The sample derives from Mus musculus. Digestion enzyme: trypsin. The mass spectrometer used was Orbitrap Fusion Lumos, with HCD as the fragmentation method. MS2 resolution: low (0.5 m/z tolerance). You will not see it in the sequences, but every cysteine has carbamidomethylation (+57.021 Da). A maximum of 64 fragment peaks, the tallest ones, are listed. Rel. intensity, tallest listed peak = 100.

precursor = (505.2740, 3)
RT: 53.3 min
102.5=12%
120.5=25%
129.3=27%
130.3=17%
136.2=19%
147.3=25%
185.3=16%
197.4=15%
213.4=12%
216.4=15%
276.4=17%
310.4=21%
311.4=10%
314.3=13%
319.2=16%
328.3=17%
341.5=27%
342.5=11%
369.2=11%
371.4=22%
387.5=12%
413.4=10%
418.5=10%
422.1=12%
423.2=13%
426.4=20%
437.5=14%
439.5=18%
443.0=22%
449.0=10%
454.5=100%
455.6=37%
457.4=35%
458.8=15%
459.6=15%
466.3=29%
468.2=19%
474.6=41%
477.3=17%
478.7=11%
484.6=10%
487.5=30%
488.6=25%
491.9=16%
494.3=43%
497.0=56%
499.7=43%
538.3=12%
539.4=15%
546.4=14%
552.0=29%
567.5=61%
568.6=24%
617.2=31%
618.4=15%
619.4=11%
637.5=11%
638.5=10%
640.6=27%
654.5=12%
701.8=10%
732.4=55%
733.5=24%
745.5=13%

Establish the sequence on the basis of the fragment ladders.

The 3+ precursor ion, m/z 505.2740, has neutral mass 1512.800 Da.

The y-ion series, read from the C-terminus, with a start of 19.018 (water plus a proton):
y1 147.3: +128.3 = K/Q
y2 310.4: +163.1 = Y
y3 457.4: +147.0 = F
y4 617.2: +159.8 = C(+57.02)
y5 732.4: +115.2 = D
Difference between MH+ and the last y ion: 781.4 = a gap (residues unknown)

b-ion series, N-terminus onward, starting at 1.007 (a proton):
b ion 341.5: +340.5 = a gap (residues unknown)
b ion 454.5: +113.0 = L/I
b ion 567.5: +113.0 = L/I
b ion 654.5: +87.0 = S

Between the cleavages of b 654.5 and y 732.4, by the precursor mass: 127.9 = K/Q

These steps get as far as {340.5}LLS(K/Q)DCFY(K/Q), leaving the gaps open. I and L are not distinguished.

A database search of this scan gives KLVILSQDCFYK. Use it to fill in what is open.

Gap 340.5 -> KLV (340.247)
Whole peptide: calculated 1512.801 Da, measured 1512.800.

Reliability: very strong, 99%
Identified fragments: imm. Y at 136.2, y1 at 147.3, y2 at 310.4, b3 at 341.5, a4 at 426.4, b4 at 454.5, b4+i at 455.6, y3 at 457.4, y7²⁺ at 474.6, prec-H2O³⁺ at 499.7, b5 at 567.5, b5+i at 568.6, y4 at 617.2, y4+i at 618.4, b6 at 654.5, y5 at 732.4, y5+i at 733.5